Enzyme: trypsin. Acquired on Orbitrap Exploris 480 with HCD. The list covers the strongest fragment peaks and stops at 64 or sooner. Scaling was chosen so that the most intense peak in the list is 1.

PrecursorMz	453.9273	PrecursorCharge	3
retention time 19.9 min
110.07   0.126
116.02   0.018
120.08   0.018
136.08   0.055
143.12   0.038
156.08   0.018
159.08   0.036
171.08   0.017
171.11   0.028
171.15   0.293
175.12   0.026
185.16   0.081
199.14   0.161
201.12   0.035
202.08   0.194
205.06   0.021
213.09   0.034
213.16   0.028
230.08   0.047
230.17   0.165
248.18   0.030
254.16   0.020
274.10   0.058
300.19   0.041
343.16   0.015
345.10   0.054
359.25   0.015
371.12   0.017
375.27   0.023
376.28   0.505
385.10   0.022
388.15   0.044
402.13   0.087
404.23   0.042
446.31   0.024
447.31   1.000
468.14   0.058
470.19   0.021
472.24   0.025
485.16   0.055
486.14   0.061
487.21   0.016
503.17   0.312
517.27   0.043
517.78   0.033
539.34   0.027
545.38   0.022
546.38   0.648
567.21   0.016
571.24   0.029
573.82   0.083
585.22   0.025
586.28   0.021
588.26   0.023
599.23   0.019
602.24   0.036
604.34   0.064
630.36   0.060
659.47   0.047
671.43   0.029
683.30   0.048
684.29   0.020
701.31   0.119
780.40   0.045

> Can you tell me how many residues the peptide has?
11 residues in total.

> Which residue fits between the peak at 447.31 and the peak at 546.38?
The residue mass of valine (V) is 99.07, which matches the gap of 99.07.

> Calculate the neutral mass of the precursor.
The expression (m/z − 1.00728) × 3 evaluates to 1358.760 Da.

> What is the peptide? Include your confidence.
1. VVTGDNDIVAK(tmt) (99%)

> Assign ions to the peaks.
143.12: int. VA-CO | 159.08: int. TG | 171.11: int. VA | 171.15: a2 | 185.16: int. IV-CO | 199.14: b2 | 201.12: int. VT | 213.16: int. IV | 230.08: int. DN | 230.17: whole tag | 274.10: int. TGD | 300.19: b3 | 343.16: int. NDI | 345.10: int. DND | 359.25: y1-NH3 | 376.28: y1 | 388.15: int. TGDN | 402.13: int. GDND | 447.31: y2 | 472.24: b5 | 546.38: y3 | 586.28: b6 | 659.47: y4 | 683.30: b7-H2O | 684.29: b7-NH3 | 701.31: b7

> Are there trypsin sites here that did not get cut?
Zero missed sites.

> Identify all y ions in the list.
y1, y2, y3 and y4.